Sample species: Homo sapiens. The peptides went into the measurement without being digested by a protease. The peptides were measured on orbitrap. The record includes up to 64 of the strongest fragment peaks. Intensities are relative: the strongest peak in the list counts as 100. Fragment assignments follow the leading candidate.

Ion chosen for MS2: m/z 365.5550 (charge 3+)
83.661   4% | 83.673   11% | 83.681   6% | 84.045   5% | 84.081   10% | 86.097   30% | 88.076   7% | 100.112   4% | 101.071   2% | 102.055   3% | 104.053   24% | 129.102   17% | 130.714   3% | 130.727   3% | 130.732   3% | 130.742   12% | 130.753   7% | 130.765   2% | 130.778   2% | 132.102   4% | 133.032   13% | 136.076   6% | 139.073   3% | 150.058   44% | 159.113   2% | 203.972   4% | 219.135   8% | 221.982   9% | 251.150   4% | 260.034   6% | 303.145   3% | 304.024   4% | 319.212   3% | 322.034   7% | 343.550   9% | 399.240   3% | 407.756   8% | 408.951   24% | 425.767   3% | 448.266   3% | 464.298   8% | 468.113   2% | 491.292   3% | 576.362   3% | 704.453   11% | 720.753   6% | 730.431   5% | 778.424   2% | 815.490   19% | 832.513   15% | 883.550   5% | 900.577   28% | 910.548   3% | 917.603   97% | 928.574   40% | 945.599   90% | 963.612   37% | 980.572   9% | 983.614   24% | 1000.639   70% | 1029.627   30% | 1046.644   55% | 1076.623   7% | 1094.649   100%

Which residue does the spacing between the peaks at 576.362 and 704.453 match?
The difference is 128.091, which corresponds to lysine (K), residue mass 128.095.

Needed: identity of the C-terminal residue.
Methionine (M).

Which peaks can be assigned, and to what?
ion	m/z
Imm-Q-17	84.045
Imm-K-17	84.081
Imm-L/I	86.097
Imm-Q	101.071
Imm-M	104.053
Imm-Y	136.076
y1	150.058
b2-17	303.145
b6-18(2+)	407.756
b3	448.266
b7-18(2+)	464.298
b4	576.362
b5	704.453
b6-17	815.490
b6	832.513
a7	917.603
b7-17	928.574
b7	945.599
precursor	1094.649

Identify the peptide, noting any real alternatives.
YRKKKQLM 0.99

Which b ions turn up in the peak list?
b3, b4, b5, b6 and b7.

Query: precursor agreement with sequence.
Theory gives m/z 365.5549; the error is then +0.1 ppm.